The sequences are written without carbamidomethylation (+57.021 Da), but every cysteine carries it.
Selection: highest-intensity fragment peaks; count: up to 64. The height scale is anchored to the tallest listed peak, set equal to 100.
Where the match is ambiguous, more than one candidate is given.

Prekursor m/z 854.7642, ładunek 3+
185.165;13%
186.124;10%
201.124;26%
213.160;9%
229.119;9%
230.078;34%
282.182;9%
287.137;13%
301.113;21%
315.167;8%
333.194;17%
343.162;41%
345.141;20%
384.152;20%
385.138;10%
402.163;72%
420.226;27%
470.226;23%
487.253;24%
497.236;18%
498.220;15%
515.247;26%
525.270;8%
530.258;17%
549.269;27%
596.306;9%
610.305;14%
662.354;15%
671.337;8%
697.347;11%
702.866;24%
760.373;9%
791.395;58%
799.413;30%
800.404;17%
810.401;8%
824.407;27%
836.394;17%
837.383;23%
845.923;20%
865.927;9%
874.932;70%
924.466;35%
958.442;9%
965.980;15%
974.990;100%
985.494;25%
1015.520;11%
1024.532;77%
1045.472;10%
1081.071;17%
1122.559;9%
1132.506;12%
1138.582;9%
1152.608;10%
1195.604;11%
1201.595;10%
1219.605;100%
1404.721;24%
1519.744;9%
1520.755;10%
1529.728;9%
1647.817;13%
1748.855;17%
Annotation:
  333.194 y_2
  420.226 y_3
  549.269 y_4
  662.354 y_5
  799.413 y_6
  985.494 y_7
  1122.559 y_8
  1219.605 y_9
  610.305 y_9++
  1404.721 y_11
  702.866 y_11++
  1519.744 y_12
  760.373 y_12++
  1647.817 y_14
  824.407 y_14++
  1748.855 y_15
  874.932 y_15++
  924.466 y_16++
  974.990 y_17++
  1024.532 y_18++
  1081.071 y_19++
  1138.582 y_20++
  1195.604 y_21++
  287.137 b_3
  402.163 b_4
  515.247 b_5
  1201.595 y_9-H2O
  865.927 y_15-H2O++
  965.980 y_17-H2O++
  1015.520 y_18-H2O++
  384.152 b_4-H2O
  385.138 b_4-NH3
  497.236 b_5-H2O
  498.220 b_5-NH3
  596.306 b_6-H2O
  697.347 b_7-H2O
  487.253 a_5
  185.165 internal LV-CO
  186.124 internal GK
  201.124 internal VT
  213.160 internal LV
  229.119 internal DL
  230.078 internal ND
  301.113 internal AND
  343.162 internal NDL
  345.141 internal TGAD
  1520.755 y_12 isotope
Ranked matches:
* TANDLVTVTGADGKPHWHIESWK [0.99]
Mods: none
Elemental formula: C115H172N32O35
Error: +1.7 ppm
Explained intensity: 81%
Cleavages seen: 18 of 22
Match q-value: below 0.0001
Source protein: Juvenile hormone binding protein (an0128, Q402D8)
Protein positions: 142-164
Species: Bombyx mori
Observed mass: 2561.271 Da

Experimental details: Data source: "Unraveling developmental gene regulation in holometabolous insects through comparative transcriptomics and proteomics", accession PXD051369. The sample analysed here came from Bombyx mori. Sample conditions: material: whole animal; time: pupa, day 3 post-pupation; stage: pupa. Proteins were subjected to digestion with trypsin. The instrument in this experiment was Orbitrap Exploris 480; ions were fragmented by HCD.